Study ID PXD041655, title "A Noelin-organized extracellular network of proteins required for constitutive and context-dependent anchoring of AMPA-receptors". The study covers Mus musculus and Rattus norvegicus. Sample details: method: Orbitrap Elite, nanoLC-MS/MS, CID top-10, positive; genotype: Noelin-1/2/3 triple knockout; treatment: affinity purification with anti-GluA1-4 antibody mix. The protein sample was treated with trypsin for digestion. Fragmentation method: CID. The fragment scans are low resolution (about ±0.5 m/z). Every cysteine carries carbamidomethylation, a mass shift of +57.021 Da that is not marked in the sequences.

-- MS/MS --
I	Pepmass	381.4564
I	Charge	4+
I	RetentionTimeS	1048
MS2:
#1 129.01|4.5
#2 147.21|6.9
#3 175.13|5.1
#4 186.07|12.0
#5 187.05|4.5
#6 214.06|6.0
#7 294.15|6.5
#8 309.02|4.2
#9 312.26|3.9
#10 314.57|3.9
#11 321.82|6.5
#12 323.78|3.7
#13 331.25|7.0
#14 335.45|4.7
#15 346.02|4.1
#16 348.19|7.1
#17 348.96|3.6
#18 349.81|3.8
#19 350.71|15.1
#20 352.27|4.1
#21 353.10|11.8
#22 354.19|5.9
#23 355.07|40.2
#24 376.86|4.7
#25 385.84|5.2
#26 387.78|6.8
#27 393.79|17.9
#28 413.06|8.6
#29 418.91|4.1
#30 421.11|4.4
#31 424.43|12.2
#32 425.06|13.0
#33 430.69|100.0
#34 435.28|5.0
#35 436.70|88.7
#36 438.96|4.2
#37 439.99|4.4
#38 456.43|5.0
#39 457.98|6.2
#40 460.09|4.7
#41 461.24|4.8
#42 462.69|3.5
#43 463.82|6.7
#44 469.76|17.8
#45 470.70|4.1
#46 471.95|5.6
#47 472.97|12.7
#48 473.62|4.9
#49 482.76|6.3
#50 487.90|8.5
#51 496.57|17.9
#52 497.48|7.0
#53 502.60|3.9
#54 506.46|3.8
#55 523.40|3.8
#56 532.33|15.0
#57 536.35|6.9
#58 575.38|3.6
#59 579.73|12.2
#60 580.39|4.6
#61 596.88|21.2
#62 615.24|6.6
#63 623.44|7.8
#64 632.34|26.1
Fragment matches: 147.21 y1 +K; 331.25 y3 +AI; 393.79 y8^2; 579.73 y11^2 +SER; 294.15 b2 +RH; 496.57 b9^2; 532.33 b10^2 +A; 596.88 b11^2 +E; 632.34 b12^2 +A; 487.90 b9-H2O^2
Sequence: RHASERPSAAEAIK (prob. 0.99)
PTMs: none; Chemical formula: C63H107N23O21; Theoretical neutral mass: 1521.8012 Da; Intensity explained: 20%; Bonds covered: 8 of 13; Neutral mass: 1521.796 Da